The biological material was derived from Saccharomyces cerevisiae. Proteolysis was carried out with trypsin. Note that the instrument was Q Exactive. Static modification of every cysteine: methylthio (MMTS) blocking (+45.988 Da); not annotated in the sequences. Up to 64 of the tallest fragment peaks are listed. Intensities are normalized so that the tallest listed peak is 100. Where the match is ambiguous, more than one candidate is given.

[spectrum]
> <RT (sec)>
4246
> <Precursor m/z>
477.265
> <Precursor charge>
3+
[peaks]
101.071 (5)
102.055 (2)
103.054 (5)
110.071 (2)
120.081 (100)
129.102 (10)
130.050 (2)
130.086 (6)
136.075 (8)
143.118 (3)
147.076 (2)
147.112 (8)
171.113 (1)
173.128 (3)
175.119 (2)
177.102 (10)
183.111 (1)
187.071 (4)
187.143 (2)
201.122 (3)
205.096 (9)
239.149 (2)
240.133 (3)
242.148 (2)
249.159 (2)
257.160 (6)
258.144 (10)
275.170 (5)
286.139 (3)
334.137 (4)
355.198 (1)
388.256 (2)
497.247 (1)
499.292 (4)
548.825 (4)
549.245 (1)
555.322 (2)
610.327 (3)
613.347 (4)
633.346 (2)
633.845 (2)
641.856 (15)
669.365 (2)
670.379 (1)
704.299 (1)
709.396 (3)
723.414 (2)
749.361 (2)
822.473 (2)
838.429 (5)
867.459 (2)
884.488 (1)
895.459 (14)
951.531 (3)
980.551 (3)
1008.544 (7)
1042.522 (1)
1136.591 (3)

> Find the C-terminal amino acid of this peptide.
Lysine, K.

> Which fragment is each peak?
101.071 imm(Q), 102.055 imm(E), 120.081 imm(F), 129.102 y1-H2O, 130.086 y1-NH3, 147.112 y1, 177.102 a2, 187.071 int(GE), 205.096 b2, 242.148 int(IQ), 257.160 y2-H2O, 258.144 y2-NH3, 275.170 y2, 286.139 int(GEV), 334.137 b3, 388.256 y3, 497.247 int(RNPE), 499.292 y8++, 548.825 y9++, 613.347 y10++, 641.856 y11++, 867.459 y7-NH3, 884.488 y7, 980.551 y8-NH3, 1042.522 b9

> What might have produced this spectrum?
FGEVIRNPEIQK (99%)

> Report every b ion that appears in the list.
b2, b3 and b9.

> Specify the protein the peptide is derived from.
eIF-2-alpha kinase activator GCN1 (GCN1, P33892), residues 1515 to 1526.